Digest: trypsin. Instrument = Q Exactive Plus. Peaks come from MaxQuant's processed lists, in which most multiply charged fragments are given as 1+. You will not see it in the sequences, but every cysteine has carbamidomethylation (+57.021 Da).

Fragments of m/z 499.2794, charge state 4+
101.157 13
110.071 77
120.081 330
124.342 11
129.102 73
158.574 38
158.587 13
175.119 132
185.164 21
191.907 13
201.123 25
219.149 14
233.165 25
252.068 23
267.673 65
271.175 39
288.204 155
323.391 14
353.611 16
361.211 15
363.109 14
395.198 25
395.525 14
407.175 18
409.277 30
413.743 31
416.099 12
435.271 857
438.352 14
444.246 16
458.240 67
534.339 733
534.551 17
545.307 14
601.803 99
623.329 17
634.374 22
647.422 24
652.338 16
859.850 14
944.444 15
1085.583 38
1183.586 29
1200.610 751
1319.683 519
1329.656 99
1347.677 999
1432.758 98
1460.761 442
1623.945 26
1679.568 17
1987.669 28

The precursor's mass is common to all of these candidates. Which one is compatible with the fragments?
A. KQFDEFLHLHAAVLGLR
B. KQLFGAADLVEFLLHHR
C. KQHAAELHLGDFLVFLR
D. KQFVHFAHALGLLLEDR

C (KQHAAELHLGDFLVFLR). Matched b and y ions: 2 for A, 3 for B, 11 for C and 1 for D.

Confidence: near certain
Explained peaks: y1 175.119; y2 288.204; y3 435.271; y4 534.339; y4^2 267.673; y5 647.422; b8^2 458.240; b10 1085.583; b11 1200.610; b12 1347.677; b13 1460.761; y2-17 271.175; b2-18^2 120.081; b11-17 1183.586; b12-18 1329.656; a12 1319.683; a13 1432.758; Imm-H 110.071